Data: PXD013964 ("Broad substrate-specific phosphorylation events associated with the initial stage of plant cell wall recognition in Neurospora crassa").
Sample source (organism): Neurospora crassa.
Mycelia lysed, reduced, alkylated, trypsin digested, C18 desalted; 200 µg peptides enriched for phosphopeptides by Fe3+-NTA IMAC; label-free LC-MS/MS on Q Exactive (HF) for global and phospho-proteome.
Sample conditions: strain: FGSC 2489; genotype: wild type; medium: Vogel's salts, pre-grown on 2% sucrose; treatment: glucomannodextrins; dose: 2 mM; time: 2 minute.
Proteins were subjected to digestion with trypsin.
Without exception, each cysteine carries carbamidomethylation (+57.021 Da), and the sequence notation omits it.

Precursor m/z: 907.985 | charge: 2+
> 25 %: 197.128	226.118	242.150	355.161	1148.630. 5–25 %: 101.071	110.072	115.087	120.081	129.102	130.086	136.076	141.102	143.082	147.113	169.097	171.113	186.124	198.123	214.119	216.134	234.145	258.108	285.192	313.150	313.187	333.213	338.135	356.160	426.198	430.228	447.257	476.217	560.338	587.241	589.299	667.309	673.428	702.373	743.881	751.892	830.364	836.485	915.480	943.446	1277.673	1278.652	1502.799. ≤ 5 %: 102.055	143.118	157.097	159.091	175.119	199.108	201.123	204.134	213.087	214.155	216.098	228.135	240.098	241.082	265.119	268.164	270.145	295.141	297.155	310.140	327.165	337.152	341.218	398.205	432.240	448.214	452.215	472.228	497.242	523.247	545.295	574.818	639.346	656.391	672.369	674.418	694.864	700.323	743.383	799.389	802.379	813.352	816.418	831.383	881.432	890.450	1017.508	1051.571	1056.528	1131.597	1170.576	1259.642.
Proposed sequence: AAVAPQEPSQYLLNVSK (very high)
Formula: C81H131N21O26; Monoisotopic mass: 1813.9574 Da; Intensity explained: 78%; Backbone bonds with an ion: 13 of 16; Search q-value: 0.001; Protein: Cysteine synthase 1 (cys-17, Q7RYW6); Protein positions: 18-34; Protein's organism: Neurospora crassa; Observed mass: 1813.955 Da; Specificity: one end was not made by the enzyme
Fragment assignments: 147.113 (y1 +K); 234.145 (y2 +S); 333.213 (y3 +V); 447.257 (y4 +N); 560.338 (y5 +L); 673.428 (y6 +L); 836.485 (y7 +Y); 1051.571 (y9 +SQ); 1148.630 (y10 +P); 574.818 (y10²⁺); 1277.673 (y11 +E); 639.346 (y11²⁺); 1502.799 (y13 +PQ); 751.892 (y13²⁺); 143.082 (b2 +AA); 242.150 (b3 +V); 313.187 (b4 +A); 129.102 (y1-H2O); 130.086 (y1-NH3); 216.134 (y2-H2O); 430.228 (y4-NH3); 656.391 (y6-NH3); 1131.597 (y10-NH3); 694.864 (y12-NH3²⁺); 743.383 (y13-NH3²⁺); 115.087 (a2); 214.155 (a3); 285.192 (a4); 141.102 (int AP-CO); 143.118 (int AV-CO); 169.097 (int AP); 171.113 (int AV); 186.124 (int NV-CO); 198.123 (int PQ-CO); 214.119 (int NV); 216.098 (int SQ); 226.118 (int PQ); 228.135 (int LN); 240.098 (int QE-H2O); 258.108 (int QE); 268.164 (int VAP); 295.141 (int PSQ-H2O); 297.155 (int APQ); 313.150 (int PSQ); 337.152 (int PQE-H2O); 341.218 (int LLN); 355.161 (int PQE); 426.198 (int APQE); 452.215 (int PQEP); 476.217 (int PSQY); 589.299 (int PSQYL); 667.309 (int PQEPSQ); 101.071 (imm. Q); 102.055 (imm. E); 136.076 (imm. Y); 743.881 (y13-NH3²⁺ iso1)